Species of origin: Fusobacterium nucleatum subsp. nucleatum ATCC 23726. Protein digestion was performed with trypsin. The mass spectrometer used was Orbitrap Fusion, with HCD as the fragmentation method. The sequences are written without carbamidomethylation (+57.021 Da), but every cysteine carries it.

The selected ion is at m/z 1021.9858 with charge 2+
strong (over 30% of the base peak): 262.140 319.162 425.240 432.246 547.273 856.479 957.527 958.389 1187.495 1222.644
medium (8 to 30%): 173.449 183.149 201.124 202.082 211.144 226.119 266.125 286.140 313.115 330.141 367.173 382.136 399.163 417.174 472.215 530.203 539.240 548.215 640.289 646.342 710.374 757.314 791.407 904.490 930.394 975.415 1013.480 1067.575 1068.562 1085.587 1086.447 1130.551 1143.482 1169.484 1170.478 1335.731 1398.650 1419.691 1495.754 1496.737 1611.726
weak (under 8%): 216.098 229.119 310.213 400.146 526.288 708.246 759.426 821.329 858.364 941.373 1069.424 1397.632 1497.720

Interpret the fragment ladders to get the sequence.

Precursor m/z 1021.9858, charge 2+, neutral mass 2041.957 Da.

y ions, from the C-terminus, starting at water plus a proton (19.018):
y2 262.140: +243.122 = a gap (could be D + K, or R + S, in either order)
y3 319.162: +57.022 = G
y4 432.246: +113.084 = L/I
y5 547.273: +115.027 = D
y6 646.342: +99.069 = V
y7 759.426: +113.084 = L/I
y8 856.479: +97.053 = P
y9 957.527: +101.048 = T
y10 1085.587: +128.060 = Q
y11 1222.644: +137.057 = H
y12 1335.731: +113.087 = L/I
y13 1495.754: +160.023 = C(+57.02)
From the final y ion to the whole peptide (MH+): 547.21 = residues not identified by this step

With a proton (1.007) as the starting point, the b ladder from the N-terminus reads:
b2 202.082: +201.075 = a gap (could be N + S, in either order)
b3 330.141: +128.059 = Q
b4 417.174: +87.033 = S
b5 548.215: +131.041 = M
b6 708.246: +160.031 = C(+57.02)
b7 821.329: +113.083 = L/I
b8 958.389: +137.060 = H
b9 1086.447: +128.058 = Q
b10 1187.495: +101.048 = T
b12 1397.632: +210.137 = a gap (could be L/I + P, in either order)
b14 1611.726: +214.094 = a gap (could be D + V, in either order)

Combined: <201.075>QSMCLHQTPLVDLG<243.122>. These steps give only the mass of each gap. Read L as L or I.

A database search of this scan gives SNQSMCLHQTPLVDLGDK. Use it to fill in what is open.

- SN: calculated 201.075, observed 201.075
- DK: calculated 243.122, observed 243.122
Calculated mass 2041.956 Da; observed 2041.957 Da.

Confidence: very high
Labelled peaks:
432.246: y4
856.479: y8
319.162: y3
547.273: y5
957.527: y9
262.140: y2
1187.495: b10
958.389: b8
425.240: int(PLVD)
1222.644: y11
1086.447: b9
646.342: y6
417.174: b4
330.141: b3
930.394: a8
202.082: b2
1068.562: y10-NH3
1085.587: y10
399.163: b4-H2O
266.125: int(HQ)
1170.478: b10-NH3
1611.726: b14
313.115: b3-NH3
211.144: int(PL)
367.173: int(HQT)
1013.480: precursor-NH3 2+
286.140: int(DLG)
1169.484: b10-H2O
201.124: int(DL-CO)
548.215: b5
530.203: b5-H2O
1495.754: y13
1335.731: y12
183.149: int(PL-CO)
1067.575: y10-H2O
539.240: int(CLHQ)
400.146: b4-NH3
229.119: int(DL)
821.329: b7
310.213: int(PLV)
216.098: int(QS)
708.246: b6
759.426: y7
1397.632: b12
1069.424: b9-NH3